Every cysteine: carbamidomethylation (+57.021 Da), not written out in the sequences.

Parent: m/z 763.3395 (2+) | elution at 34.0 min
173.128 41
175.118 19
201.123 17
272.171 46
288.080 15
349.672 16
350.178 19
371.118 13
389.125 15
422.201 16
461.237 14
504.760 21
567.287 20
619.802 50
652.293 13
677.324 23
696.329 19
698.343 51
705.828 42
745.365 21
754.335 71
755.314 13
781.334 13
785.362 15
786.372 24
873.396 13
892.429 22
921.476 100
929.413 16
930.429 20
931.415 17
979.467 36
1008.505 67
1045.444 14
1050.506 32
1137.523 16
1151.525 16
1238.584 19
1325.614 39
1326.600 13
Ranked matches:
1. N(deam)GDTESPKEYTAGR (99%)
Elemental formula: C62H96N18O27 | Error: -3.1 ppm | Intensity explained: 48% | Residues whose order the peaks leave open: P7-K8, Y10-G13
Identified fragments: 921.48 -> y8, 754.34 -> precursor-H2O²⁺, 1008.51 -> y9, 619.80 -> y11²⁺, 705.83 -> y13²⁺, 677.32 -> y12²⁺, 504.76 -> y9²⁺, 567.29 -> y5, 696.33 -> y6, 175.12 -> y1, 1238.58 -> y11, 288.08 -> b3, 389.13 -> b4, 461.24 -> y8²⁺, 371.12 -> b4-H2O

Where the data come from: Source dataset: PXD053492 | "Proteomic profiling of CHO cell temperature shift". Sample: Cricetulus griseus. Sample conditions: strain: CHO-K1 (monoclonal antibody producing); material: cells; medium: SFM-II; treatment: 37 °C (no shift). Digestion protease: trypsin. Fragmentation by HCD; spectra measured on Orbitrap Eclipse.